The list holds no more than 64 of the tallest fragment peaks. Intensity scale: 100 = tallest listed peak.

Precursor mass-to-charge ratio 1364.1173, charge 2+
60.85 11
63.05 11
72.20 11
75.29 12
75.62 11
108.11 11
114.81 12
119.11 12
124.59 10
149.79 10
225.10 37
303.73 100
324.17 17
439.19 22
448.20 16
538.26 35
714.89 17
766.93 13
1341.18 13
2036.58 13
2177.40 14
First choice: SHVDVMPAGEGWETDPFDPVIEDGK
Confidence: 60%
Other contenders: -
Interpreted peaks: 225.10 is b2; 324.17 is b3; 439.19 is b4; 448.20 is y4; 538.26 is b5

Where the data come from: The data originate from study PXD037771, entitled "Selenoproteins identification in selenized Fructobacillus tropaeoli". Source species: Fructobacillus tropaeoli. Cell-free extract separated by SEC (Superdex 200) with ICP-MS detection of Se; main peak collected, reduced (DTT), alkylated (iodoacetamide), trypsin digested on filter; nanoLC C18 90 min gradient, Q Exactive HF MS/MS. Sample details: strain: CRL 2034; material: cell-free extract; medium: MRSf; time: 24 h growth; extract: size-exclusion chromatography selenium peak fraction, trypsin digest. Proteolytic enzyme: trypsin. Fragmentation was carried out by HCD, with Q Exactive HF as the instrument.